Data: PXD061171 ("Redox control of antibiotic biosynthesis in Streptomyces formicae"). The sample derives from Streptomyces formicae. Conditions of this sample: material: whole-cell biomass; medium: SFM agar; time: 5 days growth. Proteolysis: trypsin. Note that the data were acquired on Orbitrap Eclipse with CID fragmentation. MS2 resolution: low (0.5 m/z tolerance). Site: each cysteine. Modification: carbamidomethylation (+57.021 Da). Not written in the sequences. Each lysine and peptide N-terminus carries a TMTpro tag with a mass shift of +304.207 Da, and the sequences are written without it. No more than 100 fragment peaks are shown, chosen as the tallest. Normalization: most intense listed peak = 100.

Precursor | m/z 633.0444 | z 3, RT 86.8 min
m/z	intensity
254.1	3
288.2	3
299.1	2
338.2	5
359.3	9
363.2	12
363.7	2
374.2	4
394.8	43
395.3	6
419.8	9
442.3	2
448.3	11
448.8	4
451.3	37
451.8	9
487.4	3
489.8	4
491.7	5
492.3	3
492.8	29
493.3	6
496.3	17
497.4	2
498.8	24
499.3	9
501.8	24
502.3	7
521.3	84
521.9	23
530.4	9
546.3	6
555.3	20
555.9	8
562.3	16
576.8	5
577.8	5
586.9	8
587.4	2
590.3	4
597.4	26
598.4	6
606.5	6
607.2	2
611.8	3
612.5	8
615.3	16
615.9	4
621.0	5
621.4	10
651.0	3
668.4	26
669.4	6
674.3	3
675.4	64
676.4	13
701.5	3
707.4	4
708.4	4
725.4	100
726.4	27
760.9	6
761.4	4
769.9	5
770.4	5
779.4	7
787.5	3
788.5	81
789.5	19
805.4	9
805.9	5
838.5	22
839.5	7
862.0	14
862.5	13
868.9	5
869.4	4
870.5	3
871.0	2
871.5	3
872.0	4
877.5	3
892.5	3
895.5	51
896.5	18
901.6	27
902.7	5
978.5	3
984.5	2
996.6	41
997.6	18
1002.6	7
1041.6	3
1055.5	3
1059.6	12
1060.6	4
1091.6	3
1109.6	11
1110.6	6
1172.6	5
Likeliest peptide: AGELILTGLGATHALR (0.99)
Modifications: only the fixed ones; Matched intensity: 76%; Backbone bonds with an ion: 13 of 15; From protein: Cupin type-2 domain-containing protein (KY5_0703, A0A291Q1W4); Location: 87-102; Taxon: Streptomyces formicae; Residues the ladder does not order: A1-E3
Interpreted peaks:
m/z 288.2: y2+
m/z 359.3: y3+
m/z 363.2: y7++
m/z 394.8: b5++
m/z 419.8: y8++
m/z 448.3: y9++
m/z 451.3: b6++
m/z 496.3: y4+
m/z 497.4: y4+ isotope
m/z 498.8: y10++
m/z 521.3: b8-H2O++
m/z 530.4: b8++
m/z 555.3: y11++
m/z 562.3: b3+
m/z 586.9: b9++
m/z 597.4: y5+
m/z 598.4: y5+ isotope
m/z 615.3: b10++
m/z 651.0: b11++
m/z 668.4: y6+
m/z 669.4: y6+ isotope
m/z 675.4: b4+
m/z 676.4: b4+ isotope
m/z 701.5: b12++
m/z 707.4: y7-H2O+
m/z 708.4: y7-NH3+
m/z 725.4: y7+
m/z 726.4: y7+ isotope
m/z 788.5: b5+
m/z 789.5: b5+ isotope
m/z 805.4: b14++
m/z 838.5: y8+
m/z 839.5: y8+ isotope
m/z 862.0: b15++
m/z 895.5: y9+
m/z 896.5: y9+ isotope
m/z 901.6: b6+
m/z 902.7: b6+ isotope
m/z 996.6: y10+
m/z 997.6: y10+ isotope
m/z 1002.6: b7+
m/z 1041.6: b8-H2O+
m/z 1059.6: b8+
m/z 1060.6: b8+ isotope
m/z 1109.6: y11+
m/z 1110.6: y11+ isotope